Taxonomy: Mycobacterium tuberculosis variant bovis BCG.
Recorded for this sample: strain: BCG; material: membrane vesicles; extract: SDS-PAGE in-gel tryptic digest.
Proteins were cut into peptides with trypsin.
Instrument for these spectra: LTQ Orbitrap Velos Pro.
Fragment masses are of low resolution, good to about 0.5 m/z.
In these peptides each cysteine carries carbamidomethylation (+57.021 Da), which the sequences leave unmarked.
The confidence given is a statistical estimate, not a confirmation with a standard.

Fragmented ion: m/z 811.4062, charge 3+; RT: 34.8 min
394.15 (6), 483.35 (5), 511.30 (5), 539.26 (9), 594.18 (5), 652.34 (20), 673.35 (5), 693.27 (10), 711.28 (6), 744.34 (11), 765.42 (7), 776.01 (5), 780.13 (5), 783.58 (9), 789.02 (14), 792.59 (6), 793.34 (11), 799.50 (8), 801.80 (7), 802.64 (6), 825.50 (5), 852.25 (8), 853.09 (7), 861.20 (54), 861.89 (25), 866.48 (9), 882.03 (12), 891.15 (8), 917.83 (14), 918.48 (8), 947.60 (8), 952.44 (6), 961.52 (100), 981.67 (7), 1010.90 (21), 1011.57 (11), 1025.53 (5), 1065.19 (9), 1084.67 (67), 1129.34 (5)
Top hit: YTFVSIPLKGDDDDTILN(deam)NYK (confidence 0.50); alternatively YTFVSIPLKGDDDDTILNN(deam)YK (confidence 0.50)
Same sequence; the site is what is uncertain.
Source protein: Trehalose monomycolate exporter MmpL3 (mmpL3, P9WJV5)
Residues: 127-147
Taxon: Mycobacterium tuberculosis
Matched peaks (first sequence):
b3-H2O	394.15
a4	483.35
b4	511.30
y4	539.26
y5	652.34
b6-H2O	693.27
b6	711.28
y6	765.42
b15-H2O^2	825.50
y15^2	861.20
y7	866.48
b16-H2O^2	882.03
b16^2	891.15
y16^2	917.83
b17^2	947.60
y17-H2O^2	952.44
y17^2	961.52
y8	981.67
y18^2	1010.90
y19^2	1084.67